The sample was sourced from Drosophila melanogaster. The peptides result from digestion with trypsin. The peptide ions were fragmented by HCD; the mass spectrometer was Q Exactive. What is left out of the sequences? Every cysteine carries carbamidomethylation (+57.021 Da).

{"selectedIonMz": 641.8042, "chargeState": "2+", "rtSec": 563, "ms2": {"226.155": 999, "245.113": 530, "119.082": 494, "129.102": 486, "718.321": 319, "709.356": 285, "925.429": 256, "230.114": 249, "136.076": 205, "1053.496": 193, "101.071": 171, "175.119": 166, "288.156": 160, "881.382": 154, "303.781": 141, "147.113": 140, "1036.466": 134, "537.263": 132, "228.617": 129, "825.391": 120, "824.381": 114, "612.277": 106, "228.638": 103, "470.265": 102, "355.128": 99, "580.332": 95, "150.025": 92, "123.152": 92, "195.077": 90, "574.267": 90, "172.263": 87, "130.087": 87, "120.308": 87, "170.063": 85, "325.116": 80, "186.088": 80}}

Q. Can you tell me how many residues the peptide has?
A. The peptide has 10 residues.

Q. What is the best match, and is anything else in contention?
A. TQQTDENYRK
Probability: 99%

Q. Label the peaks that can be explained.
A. 147.113 [y1] | 580.332 [y4] | 709.356 [y5] | 824.381 [y6] | 925.429 [y7] | 1053.496 [y8] | 230.114 [b2] | 129.102 [y1-H2O] | 130.087 [y1-NH3] | 1036.466 [y8-NH3] | 101.071 [Imm-Q] | 136.076 [Imm-Y] | 825.391 [y6 13C]

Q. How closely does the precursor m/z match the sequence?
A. Theory gives m/z 641.8047; the error is then -0.9 ppm.

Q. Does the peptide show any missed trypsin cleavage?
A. 1: after R9.